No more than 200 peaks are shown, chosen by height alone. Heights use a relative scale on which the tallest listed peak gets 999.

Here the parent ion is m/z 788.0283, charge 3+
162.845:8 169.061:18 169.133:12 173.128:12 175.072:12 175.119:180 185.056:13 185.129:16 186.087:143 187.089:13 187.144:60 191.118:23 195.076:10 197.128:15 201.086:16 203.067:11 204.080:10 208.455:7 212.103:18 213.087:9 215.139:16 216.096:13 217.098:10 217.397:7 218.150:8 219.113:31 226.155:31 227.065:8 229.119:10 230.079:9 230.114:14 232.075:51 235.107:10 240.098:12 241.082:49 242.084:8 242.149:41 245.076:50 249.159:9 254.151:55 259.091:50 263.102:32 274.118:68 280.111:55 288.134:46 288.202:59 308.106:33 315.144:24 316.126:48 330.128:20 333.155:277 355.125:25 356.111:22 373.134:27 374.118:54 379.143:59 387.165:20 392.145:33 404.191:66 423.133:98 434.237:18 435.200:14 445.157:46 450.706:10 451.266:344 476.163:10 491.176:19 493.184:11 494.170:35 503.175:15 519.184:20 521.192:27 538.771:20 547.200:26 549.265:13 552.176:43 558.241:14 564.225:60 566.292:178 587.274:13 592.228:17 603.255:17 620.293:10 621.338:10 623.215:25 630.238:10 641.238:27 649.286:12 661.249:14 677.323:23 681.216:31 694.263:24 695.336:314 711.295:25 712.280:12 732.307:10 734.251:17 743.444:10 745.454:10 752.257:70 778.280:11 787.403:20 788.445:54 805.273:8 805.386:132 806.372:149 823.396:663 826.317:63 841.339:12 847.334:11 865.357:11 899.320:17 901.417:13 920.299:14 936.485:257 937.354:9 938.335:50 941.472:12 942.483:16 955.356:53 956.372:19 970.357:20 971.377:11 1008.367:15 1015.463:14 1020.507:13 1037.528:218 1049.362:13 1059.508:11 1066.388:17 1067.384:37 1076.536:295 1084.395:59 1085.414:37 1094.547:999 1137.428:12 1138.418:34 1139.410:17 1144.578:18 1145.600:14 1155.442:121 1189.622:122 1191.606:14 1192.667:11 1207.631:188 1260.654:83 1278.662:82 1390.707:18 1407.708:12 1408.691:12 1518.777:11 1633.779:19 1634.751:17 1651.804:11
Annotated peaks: y1 175.119; y2 288.202; y3 451.266; y4 566.292; y5 695.336; y6 823.396; y7 936.485; y8 1037.528; y9 1094.547; y10 1207.631; y11 1278.662; y12 1407.708; y17²⁺ 1015.463; b2 186.087; b3 333.155; b4 404.191; b5 564.225; b6 711.295; b7 826.317; b8 955.356; b9 1084.395; b10 1155.442; y3-NH3 434.237; y4-NH3 549.265; y5-H2O 677.323; y6-H2O 805.386; y6-NH3 806.372; y8-NH3 1020.507; y9-H2O 1076.536; y9-H2O²⁺ 538.771; y10-H2O 1189.622; y11-H2O 1260.654; y14-H2O 1633.779; y14-NH3 1634.751; b2-NH3 169.061; b3-H2O 315.144; b3-NH3 316.126; b4-NH3 387.165; b5-NH3 547.200; b6-NH3 694.263; b8-H2O 937.354; b8-NH3 938.335; b9-H2O 1066.388; b9-NH3 1067.384; b10-H2O 1137.428; b10-NH3 1138.418; int. AI 185.129; int. TI-CO 187.144; int. AF-CO 191.118; int. TI-H2O 197.128; int. EA 201.086; int. AC[Carbamidomethyl]-CO 204.080; int. TI 215.139; int. AF 219.113; int. DE-H2O 227.065; int. AC[Carbamidomethyl] 232.075; int. FD-CO 235.107; int. EE-H2O 241.082; int. IQ 242.149; int. DE 245.076; int. EE 259.091; int. FD 263.102; int. C[Carbamidomethyl]F-CO 280.111; int. C[Carbamidomethyl]F 308.106; int. EEA 330.128; int. QED-H2O 355.125; int. DEE-H2O 356.111; int. QED 373.134; int. DEE 374.118; int. FAC[Carbamidomethyl] 379.143; int. FDE 392.145; int. C[Carbamidomethyl]FD 423.133; int. DEEA 445.157; int. AC[Carbamidomethyl]FD 494.170; int. C[Carbamidomethyl]FDE 552.176; b2+i 187.089; int. EE-H2O+i 242.084
Leading candidate: NAFAC[Carbamidomethyl]FDEEAIGTIQEDYLR
Match confidence: 0.99
Alternatives: nothing close
Monoisotopic mass: 2361.0583 Da; Precursor mass error: +2.0 ppm; Bond coverage: 18 of 19; Order not fixed by the main ion series: N1-A2

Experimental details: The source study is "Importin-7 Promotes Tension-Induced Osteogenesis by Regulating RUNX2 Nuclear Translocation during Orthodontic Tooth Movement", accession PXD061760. The sample was prepared from Rattus norvegicus. Sample details: material: bone marrow mesenchymal stem cells (lysate); pull-down: IgG control; extract: immunoprecipitate. Protein digestion was performed with trypsin. Instrument used: Q Exactive. Fragment peaks have been charge-reduced to 1+ wherever their charge could be determined.